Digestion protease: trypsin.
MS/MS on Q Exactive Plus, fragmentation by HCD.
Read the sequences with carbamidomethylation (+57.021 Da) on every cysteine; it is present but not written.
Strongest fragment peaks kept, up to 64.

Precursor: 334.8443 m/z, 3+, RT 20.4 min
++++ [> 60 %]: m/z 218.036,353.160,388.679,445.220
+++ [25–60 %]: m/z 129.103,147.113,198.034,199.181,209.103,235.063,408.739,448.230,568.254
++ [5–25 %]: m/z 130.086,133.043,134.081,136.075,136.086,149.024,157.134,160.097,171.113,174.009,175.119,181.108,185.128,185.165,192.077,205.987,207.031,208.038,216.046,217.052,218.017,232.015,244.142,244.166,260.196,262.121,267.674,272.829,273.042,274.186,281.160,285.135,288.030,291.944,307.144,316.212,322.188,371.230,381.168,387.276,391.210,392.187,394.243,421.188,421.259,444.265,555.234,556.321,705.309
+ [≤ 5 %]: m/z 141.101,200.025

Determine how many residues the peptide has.
Residue count: 8.

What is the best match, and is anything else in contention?
LLAHFNCK
Assignment confidence: 0.99

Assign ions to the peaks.
y1	147.113
y2	307.144
y3	421.188
y4	568.254
y5	705.309
y5^2	353.160
y6^2	388.679
y7^2	445.220
y1-H2O	129.103
y1-NH3	130.086
a2	199.181
internal LAH	322.188
C(cam) immonium	133.043

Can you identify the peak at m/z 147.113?
The identity of the m/z 147.113 peak is y1: the last residue (K), charge 1+.